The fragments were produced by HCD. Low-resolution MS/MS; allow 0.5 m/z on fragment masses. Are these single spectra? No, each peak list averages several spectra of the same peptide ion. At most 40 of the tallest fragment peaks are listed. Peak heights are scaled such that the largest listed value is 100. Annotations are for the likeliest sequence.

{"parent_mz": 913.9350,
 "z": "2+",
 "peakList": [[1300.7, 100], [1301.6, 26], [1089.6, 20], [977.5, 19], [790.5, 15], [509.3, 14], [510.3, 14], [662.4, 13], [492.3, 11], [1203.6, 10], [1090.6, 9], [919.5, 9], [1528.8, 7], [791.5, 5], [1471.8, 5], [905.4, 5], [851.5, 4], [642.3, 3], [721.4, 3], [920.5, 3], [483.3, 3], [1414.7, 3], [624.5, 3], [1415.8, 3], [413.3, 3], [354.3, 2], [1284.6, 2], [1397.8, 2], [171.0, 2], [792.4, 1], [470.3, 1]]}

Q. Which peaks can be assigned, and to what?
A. [(662.4, "y6"), (790.5, "y7 +Q"), (919.5, "y8 +E"), (1089.6, "y10 +LG"), (1203.6, "y11 +N"), (1300.7, "y12 +P"), (1414.7, "y13 +N"), (1471.8, "y14 +G"), (1528.8, "y15 +G"), (413.3, "b6"), (624.5, "b8 +NP"), (851.5, "b10 +NL"), (509.3, "b7-H2O"), (721.4, "b9-NH3"), (920.5, "y8 isotope"), (1090.6, "y10 isotope"), (1301.6, "y12 isotope"), (1415.8, "y13 isotope")]

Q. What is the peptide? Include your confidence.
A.
1. GLGAGGNPNLGEQAAEESR [secure]

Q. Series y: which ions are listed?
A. y6, y7, y8, y10, y11, y12, y13, y14 and y15.

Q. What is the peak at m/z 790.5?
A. It is y7 at m/z 790.5: the last 7 residues (QAAEESR), charge 1+.

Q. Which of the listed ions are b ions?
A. b6, b8 and b10.